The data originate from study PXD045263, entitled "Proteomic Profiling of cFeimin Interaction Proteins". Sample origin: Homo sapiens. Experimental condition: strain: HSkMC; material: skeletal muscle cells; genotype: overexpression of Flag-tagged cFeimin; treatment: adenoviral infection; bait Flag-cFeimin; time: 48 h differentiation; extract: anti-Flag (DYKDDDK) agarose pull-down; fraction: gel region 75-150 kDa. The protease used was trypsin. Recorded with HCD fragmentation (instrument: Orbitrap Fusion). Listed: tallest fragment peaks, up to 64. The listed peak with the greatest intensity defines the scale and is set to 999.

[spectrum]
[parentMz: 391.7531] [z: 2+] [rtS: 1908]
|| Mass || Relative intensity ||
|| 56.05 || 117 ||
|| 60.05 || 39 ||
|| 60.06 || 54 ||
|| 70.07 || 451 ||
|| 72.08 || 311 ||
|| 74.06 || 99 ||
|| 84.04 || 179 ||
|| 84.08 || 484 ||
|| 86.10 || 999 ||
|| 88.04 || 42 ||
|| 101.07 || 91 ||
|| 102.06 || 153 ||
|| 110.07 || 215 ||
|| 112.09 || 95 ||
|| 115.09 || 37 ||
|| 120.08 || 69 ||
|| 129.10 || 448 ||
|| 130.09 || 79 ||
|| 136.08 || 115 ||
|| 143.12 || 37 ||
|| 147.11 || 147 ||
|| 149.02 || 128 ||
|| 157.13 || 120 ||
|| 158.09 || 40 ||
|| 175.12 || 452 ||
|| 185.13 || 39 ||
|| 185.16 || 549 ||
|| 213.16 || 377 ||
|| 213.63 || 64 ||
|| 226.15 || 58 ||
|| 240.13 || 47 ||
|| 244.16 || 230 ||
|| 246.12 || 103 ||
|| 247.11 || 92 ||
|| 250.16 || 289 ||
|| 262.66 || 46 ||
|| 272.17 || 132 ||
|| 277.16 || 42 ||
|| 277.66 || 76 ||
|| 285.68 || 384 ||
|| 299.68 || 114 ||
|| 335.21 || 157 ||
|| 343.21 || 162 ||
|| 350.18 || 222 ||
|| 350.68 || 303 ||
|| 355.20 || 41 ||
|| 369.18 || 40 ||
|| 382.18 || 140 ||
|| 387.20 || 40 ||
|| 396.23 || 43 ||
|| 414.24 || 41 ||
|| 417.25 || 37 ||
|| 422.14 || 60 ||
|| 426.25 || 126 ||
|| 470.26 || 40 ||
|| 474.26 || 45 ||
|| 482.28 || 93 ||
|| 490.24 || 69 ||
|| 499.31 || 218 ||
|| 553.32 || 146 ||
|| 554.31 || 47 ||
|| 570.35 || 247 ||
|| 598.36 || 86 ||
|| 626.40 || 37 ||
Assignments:
y1: 175.12
y4: 499.31
y4(2+): 250.16
y5: 570.35
y5(2+): 285.68
y6(2+): 335.21
b2: 213.16
y1-17: 158.09
y4-17: 482.28
y5-17: 553.32
y5-17(2+): 277.16
a2: 185.16
internal APA: 240.13
internal APAR: 396.23
immonium P: 70.07
immonium V: 72.08
immonium L/I: 86.10
immonium R-17: 112.09
Putative IDs:
#1 LVAPARR	85%
Modifications: none
Molecular formula: C34H63N13O8
Theoretical neutral mass: 781.4923 Da
Precursor error: -0.8 ppm
Share of listed intensity explained: 49%
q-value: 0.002
Order taken from the database: P4-R6